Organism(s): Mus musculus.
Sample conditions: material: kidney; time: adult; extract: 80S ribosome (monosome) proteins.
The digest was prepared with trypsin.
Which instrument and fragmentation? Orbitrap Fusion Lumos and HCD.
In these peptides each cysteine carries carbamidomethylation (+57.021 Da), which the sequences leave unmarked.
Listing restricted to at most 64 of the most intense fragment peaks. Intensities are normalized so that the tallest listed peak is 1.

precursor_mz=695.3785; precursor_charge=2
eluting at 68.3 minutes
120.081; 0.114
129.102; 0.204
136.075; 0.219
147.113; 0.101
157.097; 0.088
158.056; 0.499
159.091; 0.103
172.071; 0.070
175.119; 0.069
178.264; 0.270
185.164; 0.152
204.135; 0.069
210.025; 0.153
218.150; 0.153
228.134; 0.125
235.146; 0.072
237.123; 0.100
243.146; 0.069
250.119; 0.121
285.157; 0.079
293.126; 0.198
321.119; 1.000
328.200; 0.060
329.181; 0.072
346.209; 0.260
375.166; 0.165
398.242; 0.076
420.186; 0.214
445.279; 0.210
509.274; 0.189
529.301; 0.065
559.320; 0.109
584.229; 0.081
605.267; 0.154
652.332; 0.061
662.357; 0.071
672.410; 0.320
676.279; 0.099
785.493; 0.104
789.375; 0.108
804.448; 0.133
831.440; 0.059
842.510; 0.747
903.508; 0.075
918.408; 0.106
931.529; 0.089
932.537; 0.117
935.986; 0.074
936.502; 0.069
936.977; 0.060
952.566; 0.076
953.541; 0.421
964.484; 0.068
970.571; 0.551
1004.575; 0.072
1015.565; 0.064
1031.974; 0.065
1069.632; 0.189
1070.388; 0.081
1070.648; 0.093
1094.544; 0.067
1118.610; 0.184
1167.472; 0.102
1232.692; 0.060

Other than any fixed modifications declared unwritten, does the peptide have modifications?
Yes, namely carbamylation on the N-terminus.

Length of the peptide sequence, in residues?
The peptide has 12 residues.

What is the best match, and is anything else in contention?
(+43.01)-NYVQGINLVQAK
Confidence: highly likely

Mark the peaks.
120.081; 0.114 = unassigned
129.102; 0.204 = y1-H2O
136.075; 0.219 = immonium Y
147.113; 0.101 = y1
157.097; 0.088 = unassigned
158.056; 0.499 = b1
159.091; 0.103 = unassigned
172.071; 0.070 = unassigned
175.119; 0.069 = unassigned
178.264; 0.270 = unassigned
185.164; 0.152 = unassigned
204.135; 0.069 = unassigned
210.025; 0.153 = unassigned
218.150; 0.153 = y2
228.134; 0.125 = VQ internal
235.146; 0.072 = unassigned
237.123; 0.100 = unassigned
243.146; 0.069 = unassigned
250.119; 0.121 = unassigned
285.157; 0.079 = VQG internal
293.126; 0.198 = a2
321.119; 1.000 = b2
328.200; 0.060 = y3-H2O
329.181; 0.072 = y3-NH3
346.209; 0.260 = y3
375.166; 0.165 = unassigned
398.242; 0.076 = VQGI internal
420.186; 0.214 = b3
445.279; 0.210 = y4
509.274; 0.189 = unassigned
529.301; 0.065 = unassigned
559.320; 0.109 = unassigned
584.229; 0.081 = unassigned
605.267; 0.154 = b5
652.332; 0.061 = unassigned
662.357; 0.071 = unassigned
672.410; 0.320 = y6
676.279; 0.099 = unassigned
785.493; 0.104 = y7
789.375; 0.108 = unassigned
804.448; 0.133 = unassigned
831.440; 0.059 = unassigned
842.510; 0.747 = y8
903.508; 0.075 = unassigned
918.408; 0.106 = unassigned
931.529; 0.089 = unassigned
932.537; 0.117 = unassigned
935.986; 0.074 = unassigned
936.502; 0.069 = unassigned
936.977; 0.060 = unassigned
952.566; 0.076 = unassigned
953.541; 0.421 = y9-NH3
964.484; 0.068 = unassigned
970.571; 0.551 = y9
1004.575; 0.072 = unassigned
1015.565; 0.064 = unassigned
1031.974; 0.065 = unassigned
1069.632; 0.189 = y10
1070.388; 0.081 = unassigned
1070.648; 0.093 = unassigned
1094.544; 0.067 = unassigned
1118.610; 0.184 = unassigned
1167.472; 0.102 = unassigned
1232.692; 0.060 = y11